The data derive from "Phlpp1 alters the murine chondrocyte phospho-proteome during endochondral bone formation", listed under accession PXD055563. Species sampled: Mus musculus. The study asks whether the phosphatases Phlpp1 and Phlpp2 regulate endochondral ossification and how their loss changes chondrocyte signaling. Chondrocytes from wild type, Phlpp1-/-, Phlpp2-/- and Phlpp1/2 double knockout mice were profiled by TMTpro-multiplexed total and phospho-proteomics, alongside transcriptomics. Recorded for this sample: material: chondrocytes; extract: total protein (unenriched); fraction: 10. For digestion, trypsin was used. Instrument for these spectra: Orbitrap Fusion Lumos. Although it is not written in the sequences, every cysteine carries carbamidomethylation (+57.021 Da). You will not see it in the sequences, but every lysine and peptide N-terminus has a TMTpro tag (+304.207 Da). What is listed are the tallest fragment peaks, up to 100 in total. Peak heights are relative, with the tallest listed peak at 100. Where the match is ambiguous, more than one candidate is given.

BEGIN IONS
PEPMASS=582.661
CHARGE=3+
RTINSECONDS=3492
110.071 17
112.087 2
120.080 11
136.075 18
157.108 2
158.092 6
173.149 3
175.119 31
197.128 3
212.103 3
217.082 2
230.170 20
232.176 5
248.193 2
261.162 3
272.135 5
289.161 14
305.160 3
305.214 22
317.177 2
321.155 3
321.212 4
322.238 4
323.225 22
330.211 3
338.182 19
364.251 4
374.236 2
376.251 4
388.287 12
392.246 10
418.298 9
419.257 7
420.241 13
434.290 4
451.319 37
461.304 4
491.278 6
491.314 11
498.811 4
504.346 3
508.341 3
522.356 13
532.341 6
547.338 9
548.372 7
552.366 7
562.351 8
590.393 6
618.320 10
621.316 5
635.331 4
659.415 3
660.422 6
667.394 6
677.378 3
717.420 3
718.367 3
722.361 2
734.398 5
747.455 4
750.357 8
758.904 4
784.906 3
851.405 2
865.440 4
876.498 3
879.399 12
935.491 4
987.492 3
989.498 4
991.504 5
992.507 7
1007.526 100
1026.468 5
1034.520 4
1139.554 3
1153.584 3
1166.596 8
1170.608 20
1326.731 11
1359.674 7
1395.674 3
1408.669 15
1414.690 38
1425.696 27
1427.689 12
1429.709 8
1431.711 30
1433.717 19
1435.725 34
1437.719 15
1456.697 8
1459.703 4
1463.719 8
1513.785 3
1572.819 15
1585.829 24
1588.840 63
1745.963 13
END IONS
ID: DNSEEFLKR
Confidence: highly likely, 90%
Molecular formula: C64[13C]14H126N16[15N]4O24; Theoretical neutral mass: 1744.9605 Da; Share of listed intensity explained: 17%; Backbone bonds with an ion: 7 of 8; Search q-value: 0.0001; Protein: Ataxin-2 (Atxn2, O70305); Location: 398-406; Organism: Mus musculus; Neutral mass: 1744.961 Da; Stretches of unproven order: N2-S3
Identified fragments: y1 175.119 | tag ion 305.214 | parent 1745.963 | b1 420.241 | b5 879.399 | y8 1326.731 | immonium F 120.080 | a1 392.246 | b4 750.357 | y2-NH3 590.393 | y1-NH3 158.092 | b6 1026.468 | b3 621.316 | y4 2+ 434.290 | y5 2+ 498.811 | b7 1139.554 | a4 722.361 | immonium R-NH3 112.087 | a5 851.405 | y1-H2O 157.108
Further peaks fit a co-eluting peptide: LELSENR, charge 2, m/z 582.83; its peaks: y2 289.161 | b2 547.338 | y5 618.320 | b3 660.422 | b4 747.455 | b5 876.498